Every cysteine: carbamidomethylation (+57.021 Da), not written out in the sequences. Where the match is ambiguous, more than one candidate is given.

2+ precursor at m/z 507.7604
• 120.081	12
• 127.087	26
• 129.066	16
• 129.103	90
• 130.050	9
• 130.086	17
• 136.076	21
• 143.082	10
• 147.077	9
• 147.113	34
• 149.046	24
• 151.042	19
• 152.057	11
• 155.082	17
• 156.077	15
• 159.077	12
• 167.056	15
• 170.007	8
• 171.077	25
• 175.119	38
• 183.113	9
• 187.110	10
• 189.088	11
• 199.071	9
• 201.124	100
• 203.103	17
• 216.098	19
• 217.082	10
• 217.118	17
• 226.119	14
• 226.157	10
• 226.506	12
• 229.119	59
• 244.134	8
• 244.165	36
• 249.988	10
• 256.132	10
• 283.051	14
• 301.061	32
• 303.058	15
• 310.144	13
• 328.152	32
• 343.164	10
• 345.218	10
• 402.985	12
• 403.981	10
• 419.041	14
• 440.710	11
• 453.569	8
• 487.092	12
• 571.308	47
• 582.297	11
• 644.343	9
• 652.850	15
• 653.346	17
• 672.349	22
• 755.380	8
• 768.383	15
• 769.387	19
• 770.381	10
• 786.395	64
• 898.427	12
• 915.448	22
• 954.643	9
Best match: VENTPETPK (0.99)
Monoisotopic mass: 1013.5029 Da
Mass error: +3.3 ppm
Measured neutral mass: 1013.506 Da
What each peak is:
- 129.103: y1-H2O
- 130.086: y1-NH3
- 147.113: y1
- 201.124: a2
- 226.157: y2-H2O
- 229.119: b2
- 244.165: y2
- 328.152: int(TPE)
- 343.164: b3
- 345.218: y3
- 571.308: y5
- 672.349: y6
- 768.383: y7-H2O
- 769.387: y7-NH3
- 786.395: y7
- 898.427: y8-NH3
- 915.448: y8

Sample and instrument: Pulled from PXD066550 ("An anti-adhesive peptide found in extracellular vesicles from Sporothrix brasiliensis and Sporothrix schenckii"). Species: Sporothrix sp. For digestion, trypsin was used. These are HCD spectra acquired on Orbitrap Exploris 480.